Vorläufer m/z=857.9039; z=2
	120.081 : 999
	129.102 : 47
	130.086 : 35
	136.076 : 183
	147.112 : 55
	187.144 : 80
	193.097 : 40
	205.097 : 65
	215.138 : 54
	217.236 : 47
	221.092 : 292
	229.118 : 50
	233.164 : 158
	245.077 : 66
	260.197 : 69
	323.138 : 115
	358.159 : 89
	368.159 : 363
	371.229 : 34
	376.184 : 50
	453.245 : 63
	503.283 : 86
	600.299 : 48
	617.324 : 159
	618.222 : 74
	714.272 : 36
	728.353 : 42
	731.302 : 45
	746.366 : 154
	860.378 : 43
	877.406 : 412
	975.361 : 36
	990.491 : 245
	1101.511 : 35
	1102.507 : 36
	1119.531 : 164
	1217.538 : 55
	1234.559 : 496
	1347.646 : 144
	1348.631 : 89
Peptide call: YGFIDEIMENNELK (99%)
PTMs: none | Error: +0.7 ppm | Backbone bonds with an ion: 11 of 13 | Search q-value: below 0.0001 | Protein: ATP-dependent Clp protease proteolytic subunit (clpP, Q8DST7) | Position in protein: 183-196 | Species: Streptococcus mutans | Stretches of unproven order: Y1-G2, N11-E12
Assigned peaks: 147.112 -> y1 | 260.197 -> y2 | 503.283 -> y4 | 617.324 -> y5 | 746.366 -> y6 | 877.406 -> y7 | 990.491 -> y8 | 1119.531 -> y9 | 1234.559 -> y10 | 1347.646 -> y11 | 221.092 -> b2 | 368.159 -> b3 | 129.102 -> y1-H2O | 130.086 -> y1-NH3 | 371.229 -> y3-H2O | 600.299 -> y5-NH3 | 728.353 -> y6-H2O | 860.378 -> y7-NH3 | 1102.507 -> y9-NH3 | 1217.538 -> y10-NH3 | 193.097 -> a2 | 205.097 -> internal GF | 229.118 -> internal ID | 245.077 -> internal DE | 358.159 -> internal IDE | 376.184 -> internal FID | 120.081 -> imm F | 136.076 -> imm Y

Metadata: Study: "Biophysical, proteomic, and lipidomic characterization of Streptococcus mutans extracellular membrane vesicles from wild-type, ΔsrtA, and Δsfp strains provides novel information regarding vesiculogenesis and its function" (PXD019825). The sample was sourced from Streptococcus mutans serotype C. The sample: material: cytoplasmic membrane; medium: Terleckyj defined medium; genotype: sfp deletion. The digesting enzyme was trypsin. Tandem mass spectra were obtained on Q Exactive HF.